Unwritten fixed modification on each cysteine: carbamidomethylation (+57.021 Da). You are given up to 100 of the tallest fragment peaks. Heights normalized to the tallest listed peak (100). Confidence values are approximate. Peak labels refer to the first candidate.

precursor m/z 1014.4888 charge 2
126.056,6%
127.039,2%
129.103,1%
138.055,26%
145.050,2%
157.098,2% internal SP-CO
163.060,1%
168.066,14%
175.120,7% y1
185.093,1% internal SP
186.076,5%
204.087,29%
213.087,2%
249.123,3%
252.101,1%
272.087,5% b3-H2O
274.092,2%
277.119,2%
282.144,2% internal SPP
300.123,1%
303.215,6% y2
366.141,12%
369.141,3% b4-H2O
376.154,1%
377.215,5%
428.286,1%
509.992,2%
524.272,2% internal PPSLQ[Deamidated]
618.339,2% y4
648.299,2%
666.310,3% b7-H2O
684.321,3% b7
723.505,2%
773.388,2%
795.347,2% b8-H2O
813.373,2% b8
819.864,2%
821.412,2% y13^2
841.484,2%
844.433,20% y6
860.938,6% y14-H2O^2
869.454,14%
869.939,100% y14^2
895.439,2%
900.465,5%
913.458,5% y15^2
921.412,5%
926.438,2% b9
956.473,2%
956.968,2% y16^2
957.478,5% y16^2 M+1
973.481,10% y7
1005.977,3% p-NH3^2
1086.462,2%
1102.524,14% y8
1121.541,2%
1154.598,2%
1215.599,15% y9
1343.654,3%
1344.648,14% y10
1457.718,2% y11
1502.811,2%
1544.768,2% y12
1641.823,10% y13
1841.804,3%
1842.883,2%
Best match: DSSPPSLQ[Deamidated]IEEPEWEKR
P(correct): 99%
Molecular formula: C88H134N22O33
Calculated mass: 2026.9484 Da
Precursor error: +7.2 ppm
Bond coverage: 14 of 16
Protein: Protein FAM234B (FAM234B, A2RU67)
Location: 352-368
Species: Homo sapiens
Stretches of unproven order: P12-E13, W14-E15

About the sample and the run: Sample origin: Homo sapiens. Peptides were generated by digestion with trypsin. Method used for fragmentation: HCD.